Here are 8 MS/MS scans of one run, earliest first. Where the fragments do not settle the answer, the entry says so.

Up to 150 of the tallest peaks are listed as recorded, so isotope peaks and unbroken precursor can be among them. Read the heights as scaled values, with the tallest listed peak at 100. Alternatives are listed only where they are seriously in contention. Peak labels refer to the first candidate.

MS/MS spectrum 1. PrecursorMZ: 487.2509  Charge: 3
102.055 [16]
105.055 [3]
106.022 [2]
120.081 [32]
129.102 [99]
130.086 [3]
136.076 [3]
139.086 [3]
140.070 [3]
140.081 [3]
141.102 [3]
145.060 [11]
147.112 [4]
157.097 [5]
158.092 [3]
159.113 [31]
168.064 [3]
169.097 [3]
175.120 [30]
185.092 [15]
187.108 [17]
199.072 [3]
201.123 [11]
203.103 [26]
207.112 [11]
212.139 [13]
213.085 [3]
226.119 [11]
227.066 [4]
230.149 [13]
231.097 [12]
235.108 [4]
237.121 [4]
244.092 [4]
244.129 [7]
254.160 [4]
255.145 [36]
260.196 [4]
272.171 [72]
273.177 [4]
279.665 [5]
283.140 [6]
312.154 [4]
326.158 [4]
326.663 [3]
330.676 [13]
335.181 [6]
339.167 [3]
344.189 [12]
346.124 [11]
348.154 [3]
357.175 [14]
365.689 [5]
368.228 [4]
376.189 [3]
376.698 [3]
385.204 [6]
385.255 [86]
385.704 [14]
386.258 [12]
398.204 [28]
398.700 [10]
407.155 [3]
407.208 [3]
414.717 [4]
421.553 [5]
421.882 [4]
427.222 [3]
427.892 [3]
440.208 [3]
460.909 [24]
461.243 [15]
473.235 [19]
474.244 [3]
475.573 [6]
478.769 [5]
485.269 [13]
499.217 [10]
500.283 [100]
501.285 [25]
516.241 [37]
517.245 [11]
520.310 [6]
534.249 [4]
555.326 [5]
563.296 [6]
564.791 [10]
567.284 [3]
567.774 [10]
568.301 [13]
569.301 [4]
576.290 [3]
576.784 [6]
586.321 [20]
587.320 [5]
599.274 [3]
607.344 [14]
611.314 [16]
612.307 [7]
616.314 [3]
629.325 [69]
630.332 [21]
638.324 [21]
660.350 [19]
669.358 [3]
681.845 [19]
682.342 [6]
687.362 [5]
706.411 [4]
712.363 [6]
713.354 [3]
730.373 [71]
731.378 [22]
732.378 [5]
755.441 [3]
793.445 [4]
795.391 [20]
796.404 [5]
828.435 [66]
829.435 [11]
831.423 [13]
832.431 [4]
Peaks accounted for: none made
What it could be: none found

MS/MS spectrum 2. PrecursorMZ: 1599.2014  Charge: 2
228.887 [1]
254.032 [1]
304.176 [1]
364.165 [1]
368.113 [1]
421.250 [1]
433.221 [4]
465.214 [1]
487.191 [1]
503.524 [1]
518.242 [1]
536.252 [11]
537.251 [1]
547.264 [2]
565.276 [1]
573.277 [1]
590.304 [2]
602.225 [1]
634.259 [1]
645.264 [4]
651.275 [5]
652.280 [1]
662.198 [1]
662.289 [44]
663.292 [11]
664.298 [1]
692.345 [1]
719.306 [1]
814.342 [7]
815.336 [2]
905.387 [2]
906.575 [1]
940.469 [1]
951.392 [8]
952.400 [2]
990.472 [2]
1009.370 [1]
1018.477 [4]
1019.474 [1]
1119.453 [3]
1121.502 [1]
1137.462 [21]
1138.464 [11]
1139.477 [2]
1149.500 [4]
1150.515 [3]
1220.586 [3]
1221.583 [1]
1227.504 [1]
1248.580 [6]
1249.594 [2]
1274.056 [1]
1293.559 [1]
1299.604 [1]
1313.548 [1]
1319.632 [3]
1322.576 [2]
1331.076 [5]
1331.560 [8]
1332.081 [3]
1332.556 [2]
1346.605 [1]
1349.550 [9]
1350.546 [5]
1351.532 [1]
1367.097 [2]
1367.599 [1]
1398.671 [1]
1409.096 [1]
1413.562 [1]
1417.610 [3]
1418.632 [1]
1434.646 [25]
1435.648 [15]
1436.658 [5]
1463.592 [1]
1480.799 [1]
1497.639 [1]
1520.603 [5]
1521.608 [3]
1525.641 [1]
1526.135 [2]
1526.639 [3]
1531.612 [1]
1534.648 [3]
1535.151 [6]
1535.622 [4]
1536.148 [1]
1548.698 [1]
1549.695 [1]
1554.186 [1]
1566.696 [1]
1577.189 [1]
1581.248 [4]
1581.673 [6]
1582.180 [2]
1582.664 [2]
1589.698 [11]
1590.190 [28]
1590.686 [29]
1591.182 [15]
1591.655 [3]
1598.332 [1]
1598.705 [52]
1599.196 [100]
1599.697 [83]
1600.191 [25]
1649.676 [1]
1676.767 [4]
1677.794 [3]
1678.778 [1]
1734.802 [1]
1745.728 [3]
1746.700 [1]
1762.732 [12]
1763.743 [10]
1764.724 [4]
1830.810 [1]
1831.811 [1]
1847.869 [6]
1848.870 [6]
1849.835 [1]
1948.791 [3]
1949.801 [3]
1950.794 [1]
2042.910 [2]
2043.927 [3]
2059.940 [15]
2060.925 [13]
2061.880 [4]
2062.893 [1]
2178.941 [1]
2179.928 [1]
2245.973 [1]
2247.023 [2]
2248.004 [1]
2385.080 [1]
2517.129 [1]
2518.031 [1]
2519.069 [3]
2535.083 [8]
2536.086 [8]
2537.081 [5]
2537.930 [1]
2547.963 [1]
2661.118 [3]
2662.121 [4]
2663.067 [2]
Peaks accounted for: y3 at 364.165 | y4 at 465.214 | y5 at 536.252 | y6 at 651.275 | y7 at 814.342 | y8 at 951.392 | y10 at 1137.462 | y12 at 1349.550 | y13 at 1463.592 | y14 at 1520.603 | y16 at 1762.732 | y18 at 1948.791 | y20 at 2178.941 | y23 at 2535.083 | b2 at 304.176 | b3 at 433.221 | b4 at 547.264 | b5 at 662.289 | b6 at 719.306 | b7 at 905.387 | b8 at 1018.477 | b9 at 1149.500 | b10 at 1248.580 | b11 at 1319.632 | b12 at 1434.646 | b13 at 1548.698 | b14 at 1676.767 | b16 at 1847.869 | b18 at 2059.940 | b20 at 2245.973 | b23 at 2661.118 | b23++ at 1331.076 | b27++ at 1525.641 | y5-H2O at 518.242 | y6-NH3 at 634.259 | y10-H2O at 1119.453 | y16-NH3 at 1745.728 | y23-H2O at 2517.129 | y23-NH3 at 2518.031 | b5-NH3 at 645.264 | b12-NH3 at 1417.610 | b16-NH3 at 1830.810 | b18-NH3 at 2042.910 | b23-NH3++ at 1322.576 | a8 at 990.472 | a10 at 1220.586 | prec-H2O++ at 1589.698 | prec-NH3++ at 1590.190 | prec++ at 1598.705 | GEHY internal at 487.191 | y5 iso1 at 537.251 | y6 iso1 at 652.280 | b5 iso1 at 663.292 | b5 iso2 at 664.298 | y8 iso1 at 952.400 | b8 iso1 at 1019.474 | y10 iso1 at 1138.464 | y10 iso2 at 1139.477 | a10 iso1 at 1221.583 | b10 iso1 at 1249.594 | y12 iso1 at 1350.546 | b12 iso1 at 1435.648 | b12 iso2 at 1436.658 | y14 iso1 at 1521.608 | b27++ iso1 at 1526.135 | b27++ iso2 at 1526.639 | b13 iso1 at 1549.695 | prec-NH3++ iso1 at 1590.686 | prec-NH3++ iso2 at 1591.182 | prec++ iso1 at 1599.196 | prec++ iso2 at 1599.697 | prec++ iso3 at 1600.191 | y16 iso1 at 1763.743 | b16-NH3 iso1 at 1831.811 | b16 iso1 at 1848.870 | y18 iso1 at 1949.801 | y18 iso2 at 1950.794 | b18-NH3 iso1 at 2043.927 | y20 iso1 at 2179.928 | y23 iso1 at 2536.086 | y23 iso2 at 2537.081 | b23 iso1 at 2662.121
What it could be:
1. RFENDGWLMVADNKGNPDGEHYDATC[+57.0215]GK with an M+1 precursor [firm]

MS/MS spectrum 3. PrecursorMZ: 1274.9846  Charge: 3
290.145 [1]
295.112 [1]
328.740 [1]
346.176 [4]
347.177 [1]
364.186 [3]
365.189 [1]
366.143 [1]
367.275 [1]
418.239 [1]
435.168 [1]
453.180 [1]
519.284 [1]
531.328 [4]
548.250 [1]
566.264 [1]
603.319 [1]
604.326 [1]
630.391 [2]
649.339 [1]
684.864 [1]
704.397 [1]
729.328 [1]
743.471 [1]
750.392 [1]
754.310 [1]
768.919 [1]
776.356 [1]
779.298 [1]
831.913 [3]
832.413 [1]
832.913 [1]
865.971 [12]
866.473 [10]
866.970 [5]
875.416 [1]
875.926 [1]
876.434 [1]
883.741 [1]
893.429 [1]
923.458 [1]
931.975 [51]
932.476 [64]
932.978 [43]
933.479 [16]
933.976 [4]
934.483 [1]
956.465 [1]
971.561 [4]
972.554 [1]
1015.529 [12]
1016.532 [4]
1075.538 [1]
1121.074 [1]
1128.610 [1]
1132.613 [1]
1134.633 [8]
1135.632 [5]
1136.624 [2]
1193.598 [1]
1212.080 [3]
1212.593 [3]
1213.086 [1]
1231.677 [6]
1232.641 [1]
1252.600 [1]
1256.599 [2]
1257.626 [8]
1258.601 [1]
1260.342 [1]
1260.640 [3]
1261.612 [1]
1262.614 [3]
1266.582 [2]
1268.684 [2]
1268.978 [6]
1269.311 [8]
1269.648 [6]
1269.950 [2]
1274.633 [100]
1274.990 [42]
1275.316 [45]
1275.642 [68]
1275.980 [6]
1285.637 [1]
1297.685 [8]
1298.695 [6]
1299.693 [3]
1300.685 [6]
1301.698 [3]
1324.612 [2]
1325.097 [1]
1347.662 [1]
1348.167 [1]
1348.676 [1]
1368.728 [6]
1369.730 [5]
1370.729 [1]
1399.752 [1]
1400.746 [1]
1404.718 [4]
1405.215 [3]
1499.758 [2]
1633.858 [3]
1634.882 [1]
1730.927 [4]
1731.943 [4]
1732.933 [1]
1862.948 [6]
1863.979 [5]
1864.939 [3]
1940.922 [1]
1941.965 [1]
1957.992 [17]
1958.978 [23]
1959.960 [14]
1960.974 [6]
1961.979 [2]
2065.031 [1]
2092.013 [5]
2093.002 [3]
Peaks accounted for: y8 at 1015.529 | y9 at 1128.610 | y11 at 1300.685 | y12 at 1399.752 | y13++ at 768.919 | y14 at 1633.858 | y15 at 1730.927 | y15++ at 865.971 | b13++ at 776.356 | b18 at 2092.013 | b21++ at 1212.080 | b22++ at 1261.612 | b24++ at 1347.662 | b22-H2O++ at 1252.600 | prec-NH3+++ at 1268.978 | y15++ iso1 at 866.473 | y15++ iso2 at 866.970 | y8 iso1 at 1016.532 | prec-NH3+++ iso1 at 1269.311 | prec-NH3+++ iso2 at 1269.648 | y11 iso1 at 1301.698 | b24++ iso1 at 1348.167 | b24++ iso2 at 1348.676 | y12 iso1 at 1400.746 | y15 iso1 at 1731.943 | y15 iso2 at 1732.933 | b18 iso1 at 2093.002
What it could be:
1. YYSENDC[+57.0215]APRPVVVILNTPPHVTAIPQYTTLHR with an M+1 precursor [good]

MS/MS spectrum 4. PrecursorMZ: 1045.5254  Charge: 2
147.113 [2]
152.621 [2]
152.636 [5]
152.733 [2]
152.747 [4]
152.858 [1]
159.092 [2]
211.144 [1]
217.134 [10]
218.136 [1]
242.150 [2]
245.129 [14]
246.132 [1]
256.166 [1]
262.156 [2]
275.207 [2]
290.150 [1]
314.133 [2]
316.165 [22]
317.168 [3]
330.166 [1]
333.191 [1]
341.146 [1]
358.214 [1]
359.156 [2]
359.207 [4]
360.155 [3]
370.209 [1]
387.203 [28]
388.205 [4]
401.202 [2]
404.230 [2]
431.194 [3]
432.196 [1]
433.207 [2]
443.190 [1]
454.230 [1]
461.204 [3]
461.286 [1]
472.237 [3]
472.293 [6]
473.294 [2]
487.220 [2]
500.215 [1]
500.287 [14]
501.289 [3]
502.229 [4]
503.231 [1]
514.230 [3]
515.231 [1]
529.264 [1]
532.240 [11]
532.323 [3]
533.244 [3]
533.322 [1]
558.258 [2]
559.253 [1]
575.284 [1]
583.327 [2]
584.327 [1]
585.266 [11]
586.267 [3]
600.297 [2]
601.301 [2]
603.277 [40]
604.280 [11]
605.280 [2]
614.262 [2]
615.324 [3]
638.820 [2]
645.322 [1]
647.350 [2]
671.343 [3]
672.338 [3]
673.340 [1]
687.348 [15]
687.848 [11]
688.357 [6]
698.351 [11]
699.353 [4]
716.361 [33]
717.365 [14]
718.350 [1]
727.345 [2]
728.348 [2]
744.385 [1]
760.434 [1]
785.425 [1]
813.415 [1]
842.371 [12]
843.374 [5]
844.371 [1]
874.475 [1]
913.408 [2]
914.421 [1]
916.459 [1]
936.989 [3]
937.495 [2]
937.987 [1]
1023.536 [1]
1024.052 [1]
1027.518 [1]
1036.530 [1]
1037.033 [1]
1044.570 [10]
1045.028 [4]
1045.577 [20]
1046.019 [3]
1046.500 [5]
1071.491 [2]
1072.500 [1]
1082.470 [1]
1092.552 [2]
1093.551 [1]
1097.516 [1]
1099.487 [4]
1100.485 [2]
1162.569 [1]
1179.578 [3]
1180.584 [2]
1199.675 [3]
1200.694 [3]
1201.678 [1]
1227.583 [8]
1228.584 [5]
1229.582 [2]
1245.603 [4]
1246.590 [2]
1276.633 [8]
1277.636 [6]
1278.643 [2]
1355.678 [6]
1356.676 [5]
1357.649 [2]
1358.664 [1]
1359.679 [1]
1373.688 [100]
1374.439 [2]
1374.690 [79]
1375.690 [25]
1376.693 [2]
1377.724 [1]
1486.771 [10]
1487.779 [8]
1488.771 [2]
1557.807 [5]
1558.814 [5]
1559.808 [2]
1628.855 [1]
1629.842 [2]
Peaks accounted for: y1 at 147.113 | y2 at 275.207 | y3 at 461.286 | y4 at 532.323 | y5 at 647.350 | y6 at 760.434 | y7 at 874.475 | y9 at 1092.552 | y10 at 1179.578 | y11 at 1276.633 | y11++ at 638.820 | y12 at 1373.688 | y12++ at 687.348 | y13 at 1486.771 | y14 at 1557.807 | y15 at 1628.855 | y17++ at 936.989 | b3 at 314.133 | b4 at 461.204 | b5 at 532.240 | b6 at 603.277 | b7 at 716.361 | b8 at 813.415 | y12-H2O at 1355.678 | b4-H2O at 443.190 | b5-H2O at 514.230 | b6-H2O at 585.266 | b7-H2O at 698.351 | a4 at 433.207 | a6 at 575.284 | prec++ at 1045.028 | LP internal at 211.144 | PF-CO internal at 217.134 | PF internal at 245.129 | AAL internal at 256.166 | FAA internal at 290.150 | PFA internal at 316.165 | DPF internal at 360.155 | PFAA internal at 387.203 | DPFA internal at 431.194 | PPSSM internal at 500.215 | PFAAL internal at 500.287 | PPSSMN internal at 614.262 | Imm-W at 159.092 | PF-CO internal iso1 at 218.136 | PF internal iso1 at 246.132 | PFA internal iso1 at 317.168 | PFAA internal iso1 at 388.205 | DPFA internal iso1 at 432.196 | PFAAL internal iso1 at 501.289 | b5-H2O iso1 at 515.231 | b5 iso1 at 533.244 | y4 iso1 at 533.322 | b6-H2O iso1 at 586.267 | b6 iso1 at 604.280 | b6 iso2 at 605.280 | y12++ iso1 at 687.848 | b7-H2O iso1 at 699.353 | b7 iso1 at 717.365 | y17++ iso1 at 937.495 | y9 iso1 at 1093.551 | y10 iso1 at 1180.584 | y11 iso1 at 1277.636 | y11 iso2 at 1278.643 | y12-H2O iso1 at 1356.676 | y12 iso1 at 1374.690 | y12 iso2 at 1375.690 | y12 iso3 at 1376.693 | y13 iso1 at 1487.779 | y13 iso2 at 1488.771 | y14 iso1 at 1558.814 | y14 iso2 at 1559.808
What it could be:
1. TDPFAALPPSSMNLDAWKK with an M+1 precursor [firm]

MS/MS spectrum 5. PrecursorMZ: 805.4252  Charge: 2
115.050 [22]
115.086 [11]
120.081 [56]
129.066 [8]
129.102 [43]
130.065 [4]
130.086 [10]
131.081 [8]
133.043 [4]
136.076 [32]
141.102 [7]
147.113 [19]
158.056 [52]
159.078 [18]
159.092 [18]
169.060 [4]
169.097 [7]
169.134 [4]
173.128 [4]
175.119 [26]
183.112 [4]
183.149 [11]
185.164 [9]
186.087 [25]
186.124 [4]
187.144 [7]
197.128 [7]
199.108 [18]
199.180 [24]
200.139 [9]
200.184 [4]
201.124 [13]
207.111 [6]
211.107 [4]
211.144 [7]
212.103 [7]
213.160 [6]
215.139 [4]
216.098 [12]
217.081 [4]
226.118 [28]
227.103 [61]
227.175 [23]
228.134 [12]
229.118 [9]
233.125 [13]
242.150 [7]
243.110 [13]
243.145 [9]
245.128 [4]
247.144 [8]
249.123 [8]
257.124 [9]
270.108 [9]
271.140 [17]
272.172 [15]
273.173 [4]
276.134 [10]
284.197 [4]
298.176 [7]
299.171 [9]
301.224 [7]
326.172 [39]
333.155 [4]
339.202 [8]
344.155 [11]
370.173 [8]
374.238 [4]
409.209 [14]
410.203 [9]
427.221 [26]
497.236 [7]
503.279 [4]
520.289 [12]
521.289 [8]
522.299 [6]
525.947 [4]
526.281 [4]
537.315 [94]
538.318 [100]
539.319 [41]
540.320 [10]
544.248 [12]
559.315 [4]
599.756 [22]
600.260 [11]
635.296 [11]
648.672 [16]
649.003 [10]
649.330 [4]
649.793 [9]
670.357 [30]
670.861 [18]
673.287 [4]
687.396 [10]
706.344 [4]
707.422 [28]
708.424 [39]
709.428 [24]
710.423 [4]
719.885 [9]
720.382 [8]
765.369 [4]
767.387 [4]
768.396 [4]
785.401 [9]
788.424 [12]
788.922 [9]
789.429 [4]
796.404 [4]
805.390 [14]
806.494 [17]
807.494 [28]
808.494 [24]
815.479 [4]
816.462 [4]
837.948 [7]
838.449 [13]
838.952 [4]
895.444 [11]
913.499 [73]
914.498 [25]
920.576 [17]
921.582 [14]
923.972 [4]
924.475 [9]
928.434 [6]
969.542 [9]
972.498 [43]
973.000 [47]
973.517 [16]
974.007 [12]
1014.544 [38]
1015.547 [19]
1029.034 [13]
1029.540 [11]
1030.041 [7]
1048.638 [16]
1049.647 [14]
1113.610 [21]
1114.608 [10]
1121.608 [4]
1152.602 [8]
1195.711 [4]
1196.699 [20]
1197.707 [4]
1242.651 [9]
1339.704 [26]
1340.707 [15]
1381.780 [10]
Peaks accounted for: y1 at 147.113 | y3 at 374.238 | y4 at 503.279 | y6 at 687.396 | y8 at 913.499 | y9 at 1014.544 | y10 at 1113.610 | y11 at 1242.651 | y12 at 1339.704 | y12++ at 670.357 | b1 at 158.056 | b2 at 271.140 | b4 at 497.236 | y1-H2O at 129.102 | y1-NH3 at 130.086 | a2 at 243.145 | y12++ iso1 at 670.861 | y8 iso1 at 914.498 | y9 iso1 at 1015.547 | y10 iso1 at 1114.608 | y12 iso1 at 1340.707
What it could be:
1. [+43.0058]-NLPEVTPEALEQVK [good]

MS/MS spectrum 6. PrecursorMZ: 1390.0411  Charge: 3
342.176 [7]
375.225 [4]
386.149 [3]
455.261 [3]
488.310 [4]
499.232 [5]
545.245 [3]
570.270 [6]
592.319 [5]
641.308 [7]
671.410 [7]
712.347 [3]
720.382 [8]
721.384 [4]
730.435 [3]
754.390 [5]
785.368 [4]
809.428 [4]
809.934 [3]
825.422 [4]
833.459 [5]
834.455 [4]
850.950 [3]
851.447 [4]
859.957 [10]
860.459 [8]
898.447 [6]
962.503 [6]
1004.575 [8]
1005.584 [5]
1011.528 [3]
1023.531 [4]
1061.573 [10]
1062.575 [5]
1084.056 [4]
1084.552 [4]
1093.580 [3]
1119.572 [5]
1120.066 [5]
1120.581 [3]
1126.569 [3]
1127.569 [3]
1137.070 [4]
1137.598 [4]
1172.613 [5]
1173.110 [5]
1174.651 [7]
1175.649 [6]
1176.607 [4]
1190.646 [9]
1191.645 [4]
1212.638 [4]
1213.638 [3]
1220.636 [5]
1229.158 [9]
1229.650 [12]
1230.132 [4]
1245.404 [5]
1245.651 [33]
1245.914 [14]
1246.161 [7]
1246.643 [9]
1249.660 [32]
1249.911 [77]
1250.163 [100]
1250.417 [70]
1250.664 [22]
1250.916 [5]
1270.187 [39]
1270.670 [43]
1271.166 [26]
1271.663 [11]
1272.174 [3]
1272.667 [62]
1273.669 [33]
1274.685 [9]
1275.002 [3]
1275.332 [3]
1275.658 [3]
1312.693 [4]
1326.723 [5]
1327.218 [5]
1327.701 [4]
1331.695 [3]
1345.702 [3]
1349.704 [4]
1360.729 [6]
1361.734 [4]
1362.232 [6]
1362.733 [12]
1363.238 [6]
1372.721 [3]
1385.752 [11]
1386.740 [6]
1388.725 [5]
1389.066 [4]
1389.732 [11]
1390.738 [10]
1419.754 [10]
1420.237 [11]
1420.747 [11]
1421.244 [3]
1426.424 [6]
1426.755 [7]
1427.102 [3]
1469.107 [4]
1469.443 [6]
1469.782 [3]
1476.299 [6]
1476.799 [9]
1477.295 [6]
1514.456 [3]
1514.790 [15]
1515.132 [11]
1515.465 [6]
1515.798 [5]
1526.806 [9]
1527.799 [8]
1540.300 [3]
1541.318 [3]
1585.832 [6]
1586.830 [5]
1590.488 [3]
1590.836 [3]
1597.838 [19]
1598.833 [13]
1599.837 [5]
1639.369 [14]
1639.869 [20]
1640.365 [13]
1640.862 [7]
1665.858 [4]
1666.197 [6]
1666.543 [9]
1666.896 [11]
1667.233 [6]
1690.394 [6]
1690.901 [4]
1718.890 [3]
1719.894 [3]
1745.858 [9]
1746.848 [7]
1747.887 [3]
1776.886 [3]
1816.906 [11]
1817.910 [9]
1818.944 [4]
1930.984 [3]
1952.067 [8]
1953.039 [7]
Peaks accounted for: y3 at 375.225 | y4 at 488.310 | y6 at 730.435 | y11 at 1272.667 | y12 at 1385.752 | y13 at 1514.790 | y14 at 1585.832 | y15 at 1745.858 | y16 at 1816.906 | b15 at 1526.806 | b16 at 1597.838 | b21++ at 1084.056 | b22++ at 1119.572 | b21++ iso1 at 1084.552 | b22++ iso1 at 1120.066 | y11 iso1 at 1273.669 | y13 iso1 at 1515.798 | b15 iso1 at 1527.799 | y14 iso1 at 1586.830 | b16 iso1 at 1598.833 | b16 iso2 at 1599.837 | y15 iso1 at 1746.848 | y16 iso1 at 1817.910
What it could be:
1. MSLATLGNETARPAIAPQC[+57.0215]IAAIAC[+57.0215]AEIPTTQDLEIIDK with an M+1 precursor [good]

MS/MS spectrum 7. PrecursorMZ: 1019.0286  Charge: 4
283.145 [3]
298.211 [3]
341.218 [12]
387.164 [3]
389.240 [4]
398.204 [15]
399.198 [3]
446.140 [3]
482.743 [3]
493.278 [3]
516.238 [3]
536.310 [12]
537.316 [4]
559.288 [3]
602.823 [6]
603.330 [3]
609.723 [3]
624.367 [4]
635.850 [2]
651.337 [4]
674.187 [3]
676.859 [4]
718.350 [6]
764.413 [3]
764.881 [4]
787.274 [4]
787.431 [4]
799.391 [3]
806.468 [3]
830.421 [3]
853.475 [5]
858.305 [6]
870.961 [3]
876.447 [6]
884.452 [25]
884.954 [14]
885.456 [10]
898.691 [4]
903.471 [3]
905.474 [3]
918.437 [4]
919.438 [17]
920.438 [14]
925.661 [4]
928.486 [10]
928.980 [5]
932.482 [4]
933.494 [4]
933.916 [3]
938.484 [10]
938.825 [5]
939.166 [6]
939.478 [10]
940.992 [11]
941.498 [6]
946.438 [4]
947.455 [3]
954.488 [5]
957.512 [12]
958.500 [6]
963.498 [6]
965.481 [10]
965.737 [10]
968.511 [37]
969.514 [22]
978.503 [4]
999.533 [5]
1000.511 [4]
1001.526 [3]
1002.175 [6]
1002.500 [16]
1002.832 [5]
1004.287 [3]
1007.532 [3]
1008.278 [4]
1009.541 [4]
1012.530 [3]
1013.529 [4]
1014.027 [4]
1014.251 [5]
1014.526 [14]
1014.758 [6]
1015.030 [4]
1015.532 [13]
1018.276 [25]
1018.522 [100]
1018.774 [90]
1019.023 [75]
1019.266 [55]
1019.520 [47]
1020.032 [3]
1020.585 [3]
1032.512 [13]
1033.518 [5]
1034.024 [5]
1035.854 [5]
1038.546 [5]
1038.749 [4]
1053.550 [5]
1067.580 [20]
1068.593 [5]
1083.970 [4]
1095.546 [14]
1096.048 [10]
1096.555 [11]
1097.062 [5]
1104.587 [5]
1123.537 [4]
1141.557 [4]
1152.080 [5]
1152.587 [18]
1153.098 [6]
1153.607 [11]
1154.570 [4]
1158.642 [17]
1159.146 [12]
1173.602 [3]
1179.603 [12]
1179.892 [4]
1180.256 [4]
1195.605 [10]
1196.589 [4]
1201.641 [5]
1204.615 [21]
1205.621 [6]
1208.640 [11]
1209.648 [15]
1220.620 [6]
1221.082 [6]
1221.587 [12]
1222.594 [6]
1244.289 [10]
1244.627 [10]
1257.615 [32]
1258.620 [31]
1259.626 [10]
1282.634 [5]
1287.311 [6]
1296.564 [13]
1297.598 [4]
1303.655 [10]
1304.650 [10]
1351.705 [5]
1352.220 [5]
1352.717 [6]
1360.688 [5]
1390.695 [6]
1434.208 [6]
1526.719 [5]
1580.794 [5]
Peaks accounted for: y3 at 389.240 | y4 at 536.310 | y5 at 651.337 | y6 at 764.413 | y8 at 968.511 | y9 at 1067.580 | y10 at 1204.615 | y10++ at 602.823 | y11 at 1351.705 | y17++ at 963.498 | y19++ at 1095.546 | y20++ at 1152.080 | y21++ at 1208.640 | y25+++ at 938.484 | y27+++ at 1013.529 | b3 at 341.218 | b8 at 903.471 | b9 at 1032.512 | b11 at 1257.615 | b14 at 1526.719 | b16++ at 884.452 | b17++ at 940.992 | b24++ at 1303.655 | y17-H2O++ at 954.488 | b17-NH3++ at 932.482 | prec++++ at 1018.276 | PGDK internal at 398.204 | y4 iso1 at 537.316 | b16++ iso1 at 884.954 | b16++ iso2 at 885.456 | y25+++ iso1 at 938.825 | y25+++ iso2 at 939.166 | b17++ iso1 at 941.498 | y8 iso1 at 969.514 | prec++++ iso1 at 1018.522 | prec++++ iso2 at 1018.774 | prec++++ iso3 at 1019.023 | b9 iso1 at 1033.518 | y19++ iso1 at 1096.048 | y19++ iso2 at 1096.555 | y19++ iso3 at 1097.062 | y20++ iso1 at 1152.587 | y20++ iso2 at 1153.098 | y20++ iso3 at 1153.607 | y10 iso1 at 1205.621 | b11 iso1 at 1258.620 | b11 iso2 at 1259.626 | y11 iso1 at 1352.717
What it could be:
1. IVQFSDGREPQPGDKIIYTAGAFDLFHVGFLDFLEK with an M+3 precursor [firm]

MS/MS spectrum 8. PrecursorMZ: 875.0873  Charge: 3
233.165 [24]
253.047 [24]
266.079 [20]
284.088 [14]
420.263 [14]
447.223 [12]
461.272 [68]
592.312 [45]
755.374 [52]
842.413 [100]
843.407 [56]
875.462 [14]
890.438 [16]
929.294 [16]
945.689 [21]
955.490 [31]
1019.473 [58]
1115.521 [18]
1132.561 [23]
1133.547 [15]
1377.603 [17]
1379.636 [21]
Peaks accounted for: y4 at 461.272 | y5 at 592.312 | y6 at 755.374 | y7 at 842.413 | y8 at 955.490 | y9 at 1115.521 | b4 at 447.223 | b9 at 1019.473 | b10 at 1132.561 | a2 at 233.165
What it could be:
1. FLGEDSIQELIDFC[+57.0215]LSYMSNIK with an M+1 precursor [firm]

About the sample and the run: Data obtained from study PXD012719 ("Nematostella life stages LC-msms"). Sample origin: Nematostella vectensis. Eggs dejellied with cysteine; lysis in 8 M urea/ammonium bicarbonate, DTT/iodoacetamide, trypsin digestion, C18 StageTip desalting; nanoUHPLC 180-min gradient on 50 cm PepMap C18, Q Exactive Plus, data-dependent top-15 HCD. Enzyme used for proteolysis: trypsin. The spectra were recorded with HCD fragmentation.